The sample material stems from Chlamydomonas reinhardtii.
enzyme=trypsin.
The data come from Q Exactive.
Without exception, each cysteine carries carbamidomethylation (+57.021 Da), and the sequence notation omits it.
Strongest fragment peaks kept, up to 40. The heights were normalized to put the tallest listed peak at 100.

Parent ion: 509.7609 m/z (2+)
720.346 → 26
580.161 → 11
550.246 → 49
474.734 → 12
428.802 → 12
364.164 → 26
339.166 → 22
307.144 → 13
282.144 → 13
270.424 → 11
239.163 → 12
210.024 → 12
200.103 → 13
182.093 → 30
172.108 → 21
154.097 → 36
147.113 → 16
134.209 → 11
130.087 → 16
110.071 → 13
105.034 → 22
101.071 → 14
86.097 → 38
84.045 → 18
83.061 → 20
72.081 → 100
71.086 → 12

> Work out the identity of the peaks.
Imm-V 72.081, Imm-Q-NH3 84.045, Imm-L/I 86.097, a1+ 101.071, y1-NH3+ 130.087, y1+ 147.113, a2+ 172.108, b2-H2O+ 182.093, b2+ 200.103, b3-NH3+ 282.144, y2+ 307.144, b4-NH3+ 339.166, y3+ 364.164, y4+ 550.246, y6+ 720.346

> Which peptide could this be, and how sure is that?
QAVGIWGCK
Confidence: 0.99

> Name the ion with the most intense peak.
The ion observed at m/z 72.081 is Imm-V. It represents the immonium ion of valine.